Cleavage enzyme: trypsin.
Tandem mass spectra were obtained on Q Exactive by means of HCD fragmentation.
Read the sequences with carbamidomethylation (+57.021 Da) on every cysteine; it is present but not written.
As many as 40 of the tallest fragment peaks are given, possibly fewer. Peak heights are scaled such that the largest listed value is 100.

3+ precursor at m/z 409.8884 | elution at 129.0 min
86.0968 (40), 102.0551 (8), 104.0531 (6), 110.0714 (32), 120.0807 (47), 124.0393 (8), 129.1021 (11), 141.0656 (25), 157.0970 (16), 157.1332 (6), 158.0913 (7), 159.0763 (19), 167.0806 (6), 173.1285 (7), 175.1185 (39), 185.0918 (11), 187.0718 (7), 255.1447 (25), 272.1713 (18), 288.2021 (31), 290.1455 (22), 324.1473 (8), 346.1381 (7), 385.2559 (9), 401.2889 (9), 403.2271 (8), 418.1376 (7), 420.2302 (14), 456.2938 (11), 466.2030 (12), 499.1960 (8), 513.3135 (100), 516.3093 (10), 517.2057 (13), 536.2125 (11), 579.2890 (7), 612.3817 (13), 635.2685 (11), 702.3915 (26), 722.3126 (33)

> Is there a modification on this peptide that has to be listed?
Negative.

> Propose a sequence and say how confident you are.
  VGGMGDVVGALPR, probability 99%

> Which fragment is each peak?
86.10 [immonium L/I], 104.05 [immonium M], 129.10 [a2], 157.10 [b2], 158.09 [y1-NH3], 175.12 [y1], 255.14 [y2-NH3], 272.17 [y2], 385.26 [y3], 456.29 [y4], 499.20 [b6-H2O], 513.31 [y5], 517.21 [b6], 612.38 [y6]

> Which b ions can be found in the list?
b2 and b6.

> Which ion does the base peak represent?
mz=513.3135; ion=y5; description=the last 5 residues (GALPR), charge 1+